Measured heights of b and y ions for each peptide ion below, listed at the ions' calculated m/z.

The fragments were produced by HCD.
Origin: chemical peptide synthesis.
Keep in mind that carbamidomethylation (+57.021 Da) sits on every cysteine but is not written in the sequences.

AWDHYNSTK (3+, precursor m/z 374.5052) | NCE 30
147.113	77.0 = y1
248.160	30.0 = y2
258.124	14.0 = b2
335.193	26.0 = y3
375.182	99.0 = y6^2
432.696	68.0 = y7^2
449.235	39.0 = y4
525.736	28.0 = y8^2
612.299	100.0 = y5
749.358	32.0 = y6
864.385	34.0 = y7

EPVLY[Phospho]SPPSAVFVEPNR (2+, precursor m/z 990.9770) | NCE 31
175.119	8.0 = y1
227.103	3.0 = b2
326.171	5.0 = b3
386.215	40.0 = y3
439.255	3.0 = b4
515.257	21.0 = y4
606.822	37.0 = y11^2
614.326	5.0 = y5
682.285	3.0 = b5
761.394	19.0 = y6
769.317	8.0 = b6
860.462	12.0 = y7
931.500	8.0 = y8
1115.584	33.0 = y10
1212.637	100.0 = y11
1299.669	57.0 = y12
1542.699	17.0 = y13

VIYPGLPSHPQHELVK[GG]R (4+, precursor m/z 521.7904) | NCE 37
175.119	13.0 = y1
213.160	33.0 = b2
376.223	1.0 = b3
417.257	10.0 = y2
419.899	2.0 = y9^3
448.259	15.0 = y6^2
481.260	9.0 = y11^3
512.288	2.0 = y7^2
516.325	12.0 = y3
518.955	2.0 = y12^3
560.815	38.0 = y8^2
570.313	9.0 = y14^3
629.409	15.0 = y4
663.851	2.0 = b12^2
672.860	10.0 = y10^2
721.387	100.0 = y11^2
740.434	2.0 = b7
758.452	22.0 = y5
777.929	11.0 = y12^2
806.439	32.0 = y13^2
854.966	12.0 = y14^2
895.511	30.0 = y6
1023.569	7.0 = y7
1120.622	79.0 = y8
1257.681	3.0 = y9
1344.713	2.0 = y10
1441.766	2.0 = y11

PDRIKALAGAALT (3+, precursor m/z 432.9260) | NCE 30
120.066	100.0 = y1
213.087	2.0 = b2
233.150	8.0 = y2
305.687	7.0 = b5^2
341.206	13.0 = b6^2
369.188	9.0 = b3
397.748	12.0 = b7^2
433.266	24.0 = b8^2
461.777	13.0 = b9^2
482.272	9.0 = b4
497.296	65.0 = b10^2
532.814	52.0 = b11^2
589.356	5.0 = b12^2
610.367	11.0 = b5
681.404	18.0 = b6
794.488	13.0 = b7
865.525	11.0 = b8
922.547	4.0 = b9
993.584	5.0 = b10
1064.621	6.0 = b11

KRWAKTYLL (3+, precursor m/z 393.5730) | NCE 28
132.102	100.0 = y1
245.186	8.0 = y2
285.203	4.0 = b2
335.711	8.0 = b5^2
386.235	10.0 = b6^2
467.767	41.0 = b7^2
471.283	3.0 = b3
524.309	72.0 = b8^2
525.808	4.0 = y8^2
542.320	12.0 = b4
670.415	23.0 = b5
771.462	10.0 = b6
934.526	6.0 = b7

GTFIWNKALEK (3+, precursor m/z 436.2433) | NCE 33
147.113	50.0 = y1
159.076	38.0 = b2
276.155	21.0 = y2
306.145	2.0 = b3
351.711	5.0 = y6^2
389.239	23.0 = y3
419.229	2.0 = b4
444.751	50.0 = y7^2
460.277	55.0 = y4
501.293	39.0 = y8^2
574.827	14.0 = y9^2
588.372	38.0 = y5
702.414	75.0 = y6
888.494	100.0 = y7
1001.578	5.0 = y8

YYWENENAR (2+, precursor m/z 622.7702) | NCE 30
175.119	5.0 = y1
246.156	2.0 = y2
327.134	14.0 = b2
360.199	5.0 = y3
459.707	6.0 = y7^2
489.242	6.0 = y4
513.213	2.0 = b3
603.284	28.0 = y5
732.327	46.0 = y6
918.406	100.0 = y7
1081.470	13.0 = y8

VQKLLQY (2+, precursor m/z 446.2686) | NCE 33
182.081	100.0 = y1
228.134	58.0 = b2
310.140	28.0 = y2
356.229	14.0 = b3
423.224	14.0 = y3
469.313	45.0 = b4
582.397	19.0 = b5
664.403	88.0 = y5
710.456	8.0 = b6
792.461	34.0 = y6